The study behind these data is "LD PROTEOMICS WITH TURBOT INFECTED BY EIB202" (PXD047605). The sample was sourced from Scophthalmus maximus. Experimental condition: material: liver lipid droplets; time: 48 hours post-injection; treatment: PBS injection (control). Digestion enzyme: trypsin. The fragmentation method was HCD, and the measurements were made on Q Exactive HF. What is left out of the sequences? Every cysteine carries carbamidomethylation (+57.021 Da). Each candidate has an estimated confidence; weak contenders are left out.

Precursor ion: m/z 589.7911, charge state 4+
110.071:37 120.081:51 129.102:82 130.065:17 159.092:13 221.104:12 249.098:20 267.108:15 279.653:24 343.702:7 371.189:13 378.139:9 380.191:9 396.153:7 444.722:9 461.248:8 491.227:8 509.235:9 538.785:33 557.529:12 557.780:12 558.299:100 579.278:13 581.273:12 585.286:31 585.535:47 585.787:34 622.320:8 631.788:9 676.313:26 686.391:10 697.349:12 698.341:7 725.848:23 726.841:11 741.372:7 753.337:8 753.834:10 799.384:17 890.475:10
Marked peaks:
Imm-H 110.071
Imm-F 120.081
Imm-W 159.092
b2-18 249.098
b2 267.108
y5^2+ 279.653
y6^2+ 343.702
b6-18^2+ 371.189
b3-18 378.139
b6^2+ 380.191
b3 396.153
b7-18^2+ 444.722
y4 461.248
b4-18 491.227
b4 509.235
y9^2+ 538.785
y18^4+ 557.529
y18^4+ 13C 557.780
y5 558.299
prec-18^4+ 585.286
prec-17^4+ 585.535
prec-17^4+ 13C 585.787
b5 622.320
b10-18^2+ 631.788
y11^2+ 676.313
y6 686.391
y17^3+ 697.349
y12^2+ 725.848
b6-18 741.372
b12-18^2+ 753.337
b12-18^2+ 13C 753.834
y13^2+ 799.384
y8 890.475
Proposed sequence: EHEILHFVCDWGFKPTQGR - 99%
Modifications: only the fixed ones | Formula: C107H154N30O29S | Mass error: +5.7 ppm | Share of listed intensity explained: 81% | Bond coverage: 13 of 18 | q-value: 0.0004 | Order not shown by the fragments: C9-D10, G12-F13, T16-R19